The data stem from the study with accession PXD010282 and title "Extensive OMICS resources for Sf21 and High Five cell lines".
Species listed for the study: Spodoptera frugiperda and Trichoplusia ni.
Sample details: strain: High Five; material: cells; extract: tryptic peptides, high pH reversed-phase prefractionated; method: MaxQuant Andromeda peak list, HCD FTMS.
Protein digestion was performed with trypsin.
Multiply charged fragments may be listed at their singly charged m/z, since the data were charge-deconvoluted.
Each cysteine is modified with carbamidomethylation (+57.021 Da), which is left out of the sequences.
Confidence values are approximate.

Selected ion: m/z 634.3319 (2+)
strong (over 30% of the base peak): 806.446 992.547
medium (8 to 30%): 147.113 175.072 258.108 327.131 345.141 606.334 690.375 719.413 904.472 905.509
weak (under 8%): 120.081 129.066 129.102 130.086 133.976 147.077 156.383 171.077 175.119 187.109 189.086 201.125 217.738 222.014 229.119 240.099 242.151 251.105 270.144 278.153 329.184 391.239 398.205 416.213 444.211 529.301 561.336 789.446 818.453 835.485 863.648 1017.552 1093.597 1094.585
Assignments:
129.10 → y_1-H2O
130.09 → y_1-NH3
147.08 → a_2
147.11 → y_1
171.08 → int ST-H2O
175.07 → b_2
187.11 → int SV
189.09 → int ST
201.13 → int SI
242.15 → int QI
258.11 → b_3-H2O
278.15 → y_2
329.18 → int ISQ
345.14 → b_4-H2O
391.24 → y_3
416.21 → int SISQ
444.21 → b_5-H2O
606.33 → y_5
719.41 → y_6
806.45 → y_7
905.51 → y_8
992.55 → y_9
1093.60 → y_10
Leading candidate: SSTSVSISQIMK [99%]
Modified residues: none
Molecular formula: C52H94N14O20S
Monoisotopic mass: 1266.6490 Da
Intensity explained: 73%
Backbone bonds with an ion: 9 of 11
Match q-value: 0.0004
From protein: Farnesyl pyrophosphate synthase (LOC113504364, A0A7E5WP20)
Position in protein: 34-45
Residues the ladder does not order: S8-Q9